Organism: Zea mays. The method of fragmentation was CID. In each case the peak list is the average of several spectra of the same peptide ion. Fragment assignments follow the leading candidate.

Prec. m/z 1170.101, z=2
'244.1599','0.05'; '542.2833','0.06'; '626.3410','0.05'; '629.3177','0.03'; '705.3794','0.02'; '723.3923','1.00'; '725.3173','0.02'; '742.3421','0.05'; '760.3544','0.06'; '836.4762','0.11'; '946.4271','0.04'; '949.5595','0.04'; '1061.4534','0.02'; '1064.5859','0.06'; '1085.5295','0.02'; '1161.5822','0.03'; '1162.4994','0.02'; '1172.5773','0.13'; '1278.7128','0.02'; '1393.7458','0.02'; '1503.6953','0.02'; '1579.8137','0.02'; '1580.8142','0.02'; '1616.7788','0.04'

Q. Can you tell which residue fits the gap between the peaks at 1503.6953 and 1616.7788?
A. A gap of 113.0835 fits leucine or isoleucine (L/I), residue mass 113.0841.

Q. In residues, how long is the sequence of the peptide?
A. Length: 22 residues.

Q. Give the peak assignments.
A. 244.1599 -> y2 +PK; 626.3410 -> y6; 723.3923 -> y7 +P; 836.4762 -> y8 +L; 949.5595 -> y9 +L; 1064.5859 -> y10 +D; 1278.7128 -> y12 +TL; 1393.7458 -> y13 +D; 1579.8137 -> y14 +W; 542.2833 -> b6; 629.3177 -> b7 +S; 760.3544 -> b8 +M; 946.4271 -> b9 +W; 1061.4534 -> b10 +D; 1162.4994 -> b11 +T; 1503.6953 -> b14 +LDL; 1616.7788 -> b15 +L; 705.3794 -> y7-H2O; 742.3421 -> b8-H2O; 1161.5822 -> p-NH3^2; 1580.8142 -> y14 M+1

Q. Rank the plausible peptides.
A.
1) AVVSNASMWDTLDLLPPDAVPK (very strong)

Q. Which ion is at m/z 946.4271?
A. At m/z 946.4271 the ion is b9, which denotes the first 9 residues (AVVSNASMW), charge 1+.

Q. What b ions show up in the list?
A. b6, b7, b8, b9, b10, b11, b14 and b15.

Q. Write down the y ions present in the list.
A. y2, y6, y7, y8, y9, y10, y12, y13 and y14.